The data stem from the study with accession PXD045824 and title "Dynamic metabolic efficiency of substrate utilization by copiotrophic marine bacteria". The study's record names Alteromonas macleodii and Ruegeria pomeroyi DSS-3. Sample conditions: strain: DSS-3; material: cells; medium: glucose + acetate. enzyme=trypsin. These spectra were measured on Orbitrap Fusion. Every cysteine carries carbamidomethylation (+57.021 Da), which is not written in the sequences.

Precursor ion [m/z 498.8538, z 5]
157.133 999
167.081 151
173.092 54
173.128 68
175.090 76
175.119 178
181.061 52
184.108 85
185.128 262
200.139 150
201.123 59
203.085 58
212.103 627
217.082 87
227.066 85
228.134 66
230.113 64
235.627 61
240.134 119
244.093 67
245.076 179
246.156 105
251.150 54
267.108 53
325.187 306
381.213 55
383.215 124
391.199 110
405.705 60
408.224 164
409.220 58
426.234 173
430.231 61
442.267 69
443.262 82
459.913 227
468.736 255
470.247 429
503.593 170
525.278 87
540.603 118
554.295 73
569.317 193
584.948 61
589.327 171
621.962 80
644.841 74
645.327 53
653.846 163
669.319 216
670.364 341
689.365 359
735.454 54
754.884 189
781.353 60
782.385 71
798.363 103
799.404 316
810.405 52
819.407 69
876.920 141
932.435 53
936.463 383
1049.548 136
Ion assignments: 175.119 [y1], 246.156 [y2], 383.215 [y3], 470.247 [y4], 235.627 [y4^2], 569.317 [y5], 670.364 [y6], 799.404 [y7], 936.463 [y8], 468.736 [y8^2], 1049.548 [y9], 525.278 [y9^2], 589.327 [y10^2], 653.846 [y11^2], 689.365 [y12^2], 459.913 [y12^3], 754.884 [y13^2], 503.593 [y13^3], 819.407 [y14^2], 876.920 [y15^2], 584.948 [y15^3], 185.128 [b2], 782.385 [y7-NH3], 391.199 [y7-H2O^2], 644.841 [y11-H2O^2], 645.327 [y11-NH3^2], 810.405 [y14-H2O^2], 932.435 [y16-NH3^2], 157.133 [a2], 173.128 [int TV-CO], 175.090 [int MA-CO], 184.108 [int PN-CO], 200.139 [int NL-CO], 201.123 [int TV], 203.085 [int MA], 212.103 [int PN], 217.082 [int DE-CO], 227.066 [int DE-H2O], 228.134 [int NL], 230.113 [int TQ], 244.093 [int QD], 245.076 [int DE], 251.150 [int IH], 267.108 [int HE], 325.187 [int IPN], 426.234 [int PNLT], 442.267 [int AEKI], 554.295 [int PNLTQ], 669.319 [int PNLTQD]
Proposed peptides: {"AIPNLTQDEMAEKIHETVSHAR": "99%"}
Modified residues: none
Formula: C105H172N32O36S
Calculated mass: 2489.2333 Da
Explained intensity: 87%
Protein: 2-isopropylmalate synthase (leuA, Q5LWC0)
Location: 113-134
Species: Ruegeria pomeroyi
Neutral mass: 2489.233 Da
Stretches of unproven order: A1-I2, P3-Q7